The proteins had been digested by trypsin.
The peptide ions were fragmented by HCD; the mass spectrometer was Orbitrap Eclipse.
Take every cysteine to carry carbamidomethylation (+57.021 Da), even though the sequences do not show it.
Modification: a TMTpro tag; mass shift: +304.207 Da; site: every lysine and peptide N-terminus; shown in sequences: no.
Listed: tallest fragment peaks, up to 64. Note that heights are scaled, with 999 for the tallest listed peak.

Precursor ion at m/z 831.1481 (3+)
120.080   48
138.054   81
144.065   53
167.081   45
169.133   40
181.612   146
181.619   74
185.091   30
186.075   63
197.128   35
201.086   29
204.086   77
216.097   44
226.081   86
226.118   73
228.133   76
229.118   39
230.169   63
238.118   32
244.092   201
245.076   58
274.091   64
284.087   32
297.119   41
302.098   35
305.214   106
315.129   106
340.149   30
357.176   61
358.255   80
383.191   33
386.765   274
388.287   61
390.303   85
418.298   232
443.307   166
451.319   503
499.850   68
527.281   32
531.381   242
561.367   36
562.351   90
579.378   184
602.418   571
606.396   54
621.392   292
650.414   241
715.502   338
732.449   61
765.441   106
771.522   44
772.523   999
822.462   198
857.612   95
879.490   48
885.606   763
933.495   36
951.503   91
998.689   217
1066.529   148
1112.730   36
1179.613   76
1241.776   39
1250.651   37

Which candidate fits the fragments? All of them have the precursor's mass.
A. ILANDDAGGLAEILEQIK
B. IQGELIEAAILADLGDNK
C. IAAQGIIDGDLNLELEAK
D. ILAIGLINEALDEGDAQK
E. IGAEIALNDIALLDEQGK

D, i.e. ILAIGLINEALDEGDAQK.

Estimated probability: 0.99
Fragment matches:
451.32 y1
579.38 y2
650.41 y3
765.44 y4
822.46 y5
951.50 y6
1066.53 y7
1179.61 y8
1250.65 y9
418.30 b1
531.38 b2
602.42 b3
715.50 b4
772.52 b5
885.61 b6
998.69 b7
1112.73 b8
1241.78 b9
561.37 y2-H2O
562.35 y2-NH3
933.50 y6-H2O
390.30 a1
857.61 a6
201.09 EA internal
216.10 NE-CO internal
226.08 NE-H2O internal
228.13 IN internal
229.12 LD internal
244.09 NE internal
245.08 DE internal
284.09 DEG-H2O internal
297.12 NEA-H2O internal
302.10 DEG internal
315.13 NEA internal
357.18 INE internal
305.21 whole tag